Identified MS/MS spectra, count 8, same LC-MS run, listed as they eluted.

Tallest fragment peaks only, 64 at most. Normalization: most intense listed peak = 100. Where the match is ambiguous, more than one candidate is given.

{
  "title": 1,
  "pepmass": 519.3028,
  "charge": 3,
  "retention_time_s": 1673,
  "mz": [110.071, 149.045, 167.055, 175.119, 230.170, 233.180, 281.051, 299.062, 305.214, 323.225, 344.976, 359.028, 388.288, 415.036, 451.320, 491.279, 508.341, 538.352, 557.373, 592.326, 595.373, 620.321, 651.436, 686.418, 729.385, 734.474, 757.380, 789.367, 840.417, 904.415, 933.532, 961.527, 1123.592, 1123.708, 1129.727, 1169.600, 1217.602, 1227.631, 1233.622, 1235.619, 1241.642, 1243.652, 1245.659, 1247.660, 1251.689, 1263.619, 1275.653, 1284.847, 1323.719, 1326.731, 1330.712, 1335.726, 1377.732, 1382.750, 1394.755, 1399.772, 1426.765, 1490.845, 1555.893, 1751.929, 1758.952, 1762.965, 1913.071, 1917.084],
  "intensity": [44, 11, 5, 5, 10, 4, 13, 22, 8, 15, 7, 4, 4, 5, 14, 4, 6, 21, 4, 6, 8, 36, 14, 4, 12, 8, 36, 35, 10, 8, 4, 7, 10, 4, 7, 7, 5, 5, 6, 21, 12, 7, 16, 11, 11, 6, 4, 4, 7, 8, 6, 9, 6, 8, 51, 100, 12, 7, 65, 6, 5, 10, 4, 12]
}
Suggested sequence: [+304.2071]-RIEEESGK[+304.2071] (strong)
Interpreted peaks:
cleaved tag 305.214
y1 451.320
y2 508.341
b2-NH3 557.373
y3 595.373
b3-NH3 686.418
a5 933.532
b5 961.527
prec 1555.893

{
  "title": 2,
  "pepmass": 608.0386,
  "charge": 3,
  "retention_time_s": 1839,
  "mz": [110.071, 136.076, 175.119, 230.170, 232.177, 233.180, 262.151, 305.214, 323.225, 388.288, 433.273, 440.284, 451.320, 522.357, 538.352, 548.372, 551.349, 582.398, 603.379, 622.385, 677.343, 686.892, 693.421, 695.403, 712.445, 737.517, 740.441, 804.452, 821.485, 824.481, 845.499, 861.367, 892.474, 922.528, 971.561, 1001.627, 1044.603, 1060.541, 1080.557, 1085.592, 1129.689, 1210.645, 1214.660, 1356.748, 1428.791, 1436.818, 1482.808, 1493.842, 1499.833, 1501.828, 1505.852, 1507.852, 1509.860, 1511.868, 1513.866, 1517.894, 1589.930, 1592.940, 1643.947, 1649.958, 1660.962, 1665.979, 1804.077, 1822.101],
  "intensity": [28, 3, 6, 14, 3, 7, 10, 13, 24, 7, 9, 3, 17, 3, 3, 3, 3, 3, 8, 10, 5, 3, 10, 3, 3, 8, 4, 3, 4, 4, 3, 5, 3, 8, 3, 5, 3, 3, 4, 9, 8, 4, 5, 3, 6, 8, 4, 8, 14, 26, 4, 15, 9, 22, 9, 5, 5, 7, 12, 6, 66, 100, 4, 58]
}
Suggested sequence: [+304.2071]-K[+304.2071]YTQAGNK[+304.2071] (strong)
Interpreted peaks:
imm. Y 136.076
cleaved tag 305.214
y1 451.320
y3 622.385
y4 693.421
b1 737.517
y5-NH3 804.452
y5 821.485
y6 922.528
b3 1001.627
y7 1085.592
b4 1129.689
prec 1822.101

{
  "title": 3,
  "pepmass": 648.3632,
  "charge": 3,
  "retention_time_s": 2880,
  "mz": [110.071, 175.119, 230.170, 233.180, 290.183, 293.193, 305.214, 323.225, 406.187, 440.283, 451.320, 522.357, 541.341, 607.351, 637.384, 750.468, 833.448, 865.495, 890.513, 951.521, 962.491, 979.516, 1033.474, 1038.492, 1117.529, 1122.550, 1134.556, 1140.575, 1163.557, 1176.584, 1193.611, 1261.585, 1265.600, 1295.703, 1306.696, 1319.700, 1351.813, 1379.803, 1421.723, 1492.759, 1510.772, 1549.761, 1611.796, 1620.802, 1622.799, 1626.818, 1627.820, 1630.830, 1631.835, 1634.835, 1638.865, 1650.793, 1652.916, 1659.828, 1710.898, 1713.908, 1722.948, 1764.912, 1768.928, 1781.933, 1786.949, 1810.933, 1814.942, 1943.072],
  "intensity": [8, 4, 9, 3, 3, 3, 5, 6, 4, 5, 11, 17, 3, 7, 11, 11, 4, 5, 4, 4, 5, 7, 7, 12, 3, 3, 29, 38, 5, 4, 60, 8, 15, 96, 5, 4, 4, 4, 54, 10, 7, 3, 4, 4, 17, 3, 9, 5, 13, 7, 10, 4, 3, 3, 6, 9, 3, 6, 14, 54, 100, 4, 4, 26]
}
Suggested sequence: [+304.2071]-YRPEEVDIDAK[+304.2071] (very strong)
Interpreted peaks:
cleaved tag 305.214
a1 440.283
y1 451.320
y2 522.357
b2-NH3 607.351
y3 637.384
y4 750.468
b4-NH3 833.448
y5 865.495
a5 951.521
b5-NH3 962.491
b5 979.516
b7-NH3 1176.584
b7 1193.611
b8 1306.696
y9 1319.700
b9 1421.723
b10 1492.759
prec 1943.072

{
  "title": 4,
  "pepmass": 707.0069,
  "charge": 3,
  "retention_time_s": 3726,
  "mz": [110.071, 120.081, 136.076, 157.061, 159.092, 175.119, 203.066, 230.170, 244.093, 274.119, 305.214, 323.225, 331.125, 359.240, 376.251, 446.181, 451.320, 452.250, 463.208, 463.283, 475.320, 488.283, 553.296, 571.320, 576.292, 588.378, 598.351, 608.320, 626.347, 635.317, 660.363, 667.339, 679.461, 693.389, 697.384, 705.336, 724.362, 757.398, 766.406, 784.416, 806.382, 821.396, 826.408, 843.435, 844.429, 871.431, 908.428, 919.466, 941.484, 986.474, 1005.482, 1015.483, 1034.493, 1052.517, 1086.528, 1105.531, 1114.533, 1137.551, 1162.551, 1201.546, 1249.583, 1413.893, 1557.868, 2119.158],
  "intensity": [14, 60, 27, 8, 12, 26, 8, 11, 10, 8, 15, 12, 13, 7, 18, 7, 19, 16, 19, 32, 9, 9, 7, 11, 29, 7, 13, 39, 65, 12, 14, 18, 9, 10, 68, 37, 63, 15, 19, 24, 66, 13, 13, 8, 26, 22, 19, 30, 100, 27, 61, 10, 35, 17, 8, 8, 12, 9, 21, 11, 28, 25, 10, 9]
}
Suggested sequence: [+304.2071]-ASYASSDQPSWM[+15.9949]ELAR (very strong)
Interpreted peaks:
imm. Y 136.076
imm. W 159.092
y1 175.119
cleaved tag 305.214
int(SDQ) 331.125
y3 359.240
b1 376.251
b2 463.283
y4 488.283
y5-CH4SO 571.320
a3 598.351
b3 626.347
y5 635.317
b4 697.384
y6-CH4SO 757.398
b5-H2O 766.406
b5 784.416
y6 821.396
y7-CH4SO 844.429
y7 908.428
y8-CH4SO 941.484
b7 986.474
y8 1005.482
b8 1114.533

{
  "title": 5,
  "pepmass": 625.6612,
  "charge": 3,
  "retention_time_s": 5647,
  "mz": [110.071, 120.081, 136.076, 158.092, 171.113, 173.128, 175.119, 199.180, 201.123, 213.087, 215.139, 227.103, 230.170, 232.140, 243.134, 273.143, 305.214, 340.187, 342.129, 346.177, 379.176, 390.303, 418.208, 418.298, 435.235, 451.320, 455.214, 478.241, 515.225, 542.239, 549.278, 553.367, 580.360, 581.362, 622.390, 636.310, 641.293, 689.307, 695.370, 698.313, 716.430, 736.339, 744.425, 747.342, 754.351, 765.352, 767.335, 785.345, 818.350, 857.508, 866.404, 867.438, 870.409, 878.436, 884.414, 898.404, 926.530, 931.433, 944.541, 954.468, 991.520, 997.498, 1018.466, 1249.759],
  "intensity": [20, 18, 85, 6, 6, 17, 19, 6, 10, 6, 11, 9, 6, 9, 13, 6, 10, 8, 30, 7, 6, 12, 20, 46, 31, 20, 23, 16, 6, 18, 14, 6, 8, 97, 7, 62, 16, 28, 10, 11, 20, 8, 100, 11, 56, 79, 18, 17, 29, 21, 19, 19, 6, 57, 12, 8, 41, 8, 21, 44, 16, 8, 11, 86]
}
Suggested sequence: [+304.2071]-IYYLSLEFYM[+15.9949]GR (very strong)
Interpreted peaks:
imm. F 120.081
imm. Y 136.076
y1-NH3 158.092
int(LS-CO) 173.128
y1 175.119
int(LS) 201.123
int(LE-CO) 215.139
y2 232.140
int(LE) 243.134
cleaved tag 305.214
y3 379.176
a1 390.303
b1 418.298
y4-CH4SO 478.241
y4 542.239
a2 553.367
b2 581.362
y5 689.307
a3 716.430
b3 744.425
y6-CH4SO 754.351
y6 818.350
b4 857.508
y7-CH4SO 867.438
b5-H2O 926.530
y7 931.433
b5 944.541
y8-CH4SO 954.468
y8 1018.466

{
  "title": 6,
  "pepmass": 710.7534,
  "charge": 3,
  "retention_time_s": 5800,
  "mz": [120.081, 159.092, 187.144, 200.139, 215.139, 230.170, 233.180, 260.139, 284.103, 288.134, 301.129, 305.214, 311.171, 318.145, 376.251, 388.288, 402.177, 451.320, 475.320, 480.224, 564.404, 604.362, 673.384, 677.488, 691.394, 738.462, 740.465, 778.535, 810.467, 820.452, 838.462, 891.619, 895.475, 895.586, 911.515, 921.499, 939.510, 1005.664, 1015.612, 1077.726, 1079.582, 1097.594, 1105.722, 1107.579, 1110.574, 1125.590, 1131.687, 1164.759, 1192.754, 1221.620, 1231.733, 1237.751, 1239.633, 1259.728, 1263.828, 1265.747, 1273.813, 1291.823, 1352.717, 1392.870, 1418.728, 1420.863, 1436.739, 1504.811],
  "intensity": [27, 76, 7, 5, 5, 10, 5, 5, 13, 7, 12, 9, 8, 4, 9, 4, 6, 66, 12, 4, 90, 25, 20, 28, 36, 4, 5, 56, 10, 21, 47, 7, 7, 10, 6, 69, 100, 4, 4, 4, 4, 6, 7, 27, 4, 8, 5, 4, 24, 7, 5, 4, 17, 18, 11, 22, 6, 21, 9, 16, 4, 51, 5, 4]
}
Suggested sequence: [+304.2071]-AVESFTWNITILK[+304.2071] (very strong)
Interpreted peaks:
imm. F 120.081
imm. W 159.092
int(IT-CO) 187.144
int(IT) 215.139
int(TW-CO) 260.139
int(TW) 288.134
int(WN) 301.129
cleaved tag 305.214
b1 376.251
int(TWN) 402.177
y1 451.320
b2 475.320
y2 564.404
b3 604.362
b4-H2O 673.384
y3 677.488
b4 691.394
y4 778.535
a5 810.467
b5-H2O 820.452
b5 838.462
y5 891.619
a6 911.515
b6-H2O 921.499
b6 939.510
y6 1005.664
a7 1097.594
b7-H2O 1107.579
b7 1125.590
b8-H2O 1221.620
b8 1239.633
b9 1352.717
b10-NH3 1436.739

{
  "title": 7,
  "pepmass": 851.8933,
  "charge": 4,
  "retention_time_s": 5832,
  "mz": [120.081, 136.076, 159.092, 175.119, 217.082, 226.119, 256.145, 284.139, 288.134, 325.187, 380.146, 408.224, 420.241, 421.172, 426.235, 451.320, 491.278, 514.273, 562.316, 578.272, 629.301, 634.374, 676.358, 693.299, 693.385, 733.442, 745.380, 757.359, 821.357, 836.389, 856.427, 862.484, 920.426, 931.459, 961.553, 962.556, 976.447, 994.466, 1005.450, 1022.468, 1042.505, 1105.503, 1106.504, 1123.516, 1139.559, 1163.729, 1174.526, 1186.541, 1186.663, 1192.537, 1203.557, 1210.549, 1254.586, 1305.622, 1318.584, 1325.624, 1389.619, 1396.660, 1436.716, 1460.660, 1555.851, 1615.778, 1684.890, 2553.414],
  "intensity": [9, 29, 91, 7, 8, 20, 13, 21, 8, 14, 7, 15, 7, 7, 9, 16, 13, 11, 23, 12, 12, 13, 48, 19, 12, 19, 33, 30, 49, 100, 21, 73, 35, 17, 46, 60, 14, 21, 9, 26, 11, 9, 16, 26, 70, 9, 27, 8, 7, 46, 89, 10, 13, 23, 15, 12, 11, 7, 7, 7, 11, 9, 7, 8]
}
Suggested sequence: [+304.2071]-DAANC[+57.0215]WTSLLESEYAADPWVQDQM[+15.9949]QR (very strong)
Interpreted peaks:
imm. Y 136.076
imm. W 159.092
y1 175.119
int(ES) 217.082
int(PW-CO) 256.145
int(PW) 284.139
int(WT) 288.134
int(SEY) 380.146
b1 420.241
int(YAAD) 421.172
b2 491.278
y4-CH4SO 514.273
b3 562.316
y4 578.272
y5-CH4SO 629.301
b4 676.358
y5 693.299
y6-CH4SO 757.359
y6 821.357
b5 836.389
y7-CH4SO 856.427
y7 920.426
b6-NH3 1005.450
b6 1022.468
y8-CH4SO 1042.505
b7-H2O 1105.503
y8 1106.504
b7 1123.516
y9-CH4SO 1139.559
y9-NH3 1186.541
b8-H2O 1192.537
y9 1203.557
b8 1210.549
y10-CH4SO 1254.586
b9-H2O 1305.622
y10 1318.584
y11-CH4SO 1325.624
y11 1389.619
y12-CH4SO 1396.660
b10 1436.716
y12 1460.660

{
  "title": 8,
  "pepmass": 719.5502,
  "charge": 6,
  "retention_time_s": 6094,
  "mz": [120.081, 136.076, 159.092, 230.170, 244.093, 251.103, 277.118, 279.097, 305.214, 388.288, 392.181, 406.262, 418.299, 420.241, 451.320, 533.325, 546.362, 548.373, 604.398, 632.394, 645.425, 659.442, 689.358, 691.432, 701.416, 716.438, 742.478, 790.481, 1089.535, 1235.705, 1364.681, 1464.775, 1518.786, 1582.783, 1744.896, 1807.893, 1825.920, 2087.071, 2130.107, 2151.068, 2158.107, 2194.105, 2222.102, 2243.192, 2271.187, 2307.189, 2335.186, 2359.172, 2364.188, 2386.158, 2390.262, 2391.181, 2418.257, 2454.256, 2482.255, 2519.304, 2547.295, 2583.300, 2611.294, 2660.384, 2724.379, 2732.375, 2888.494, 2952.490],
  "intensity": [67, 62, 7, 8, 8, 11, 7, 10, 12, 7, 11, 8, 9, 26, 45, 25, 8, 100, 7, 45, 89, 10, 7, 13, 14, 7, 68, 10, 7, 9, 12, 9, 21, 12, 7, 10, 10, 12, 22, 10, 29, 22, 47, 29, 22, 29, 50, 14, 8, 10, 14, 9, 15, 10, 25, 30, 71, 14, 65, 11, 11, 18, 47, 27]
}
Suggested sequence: [+304.2071]-TPGRPLSSYGM[+15.9949]DSRPPMAIFELLDYIVNEPPPK[+304.2071] (very strong)
Interpreted peaks:
imm. F 120.081
imm. Y 136.076
int(NE) 244.093
int(SY) 251.103
int(FE) 277.118
int(DY) 279.097
cleaved tag 305.214
int(LDY) 392.181
b1 406.262
y1 451.320
y2 548.373
y3 645.425
b4 716.438
y4 742.478
b12-CH4SO 1518.786
b12 1582.783
b14-H2O 1807.893
b14 1825.920
b17-CH4SO 2087.071
b17 2151.068
b18-CH4SO 2158.107
a18 2194.105
b18 2222.102
b19-CH4SO 2271.187
a19 2307.189
b19 2335.186
b20-CH4SO 2418.257
a20 2454.256
b20 2482.255
b21-CH4SO 2547.295
a21 2583.300
b21 2611.294
b22-CH4SO 2660.384
b22 2724.379
b24-CH4SO 2888.494
b24 2952.490

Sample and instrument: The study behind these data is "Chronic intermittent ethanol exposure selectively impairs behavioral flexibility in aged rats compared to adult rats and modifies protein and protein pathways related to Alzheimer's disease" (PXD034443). Source species: Rattus norvegicus. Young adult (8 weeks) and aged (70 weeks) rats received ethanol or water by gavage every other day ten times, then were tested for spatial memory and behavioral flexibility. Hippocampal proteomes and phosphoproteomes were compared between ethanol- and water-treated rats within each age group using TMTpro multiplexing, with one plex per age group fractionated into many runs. Recorded for this sample: material: hippocampus; time: young adult (8 weeks old at start); tmt mix: ethanol gavage and water gavage rats; fraction: 18. The peptides result from digestion with trypsin. These spectra were measured on Q Exactive HF.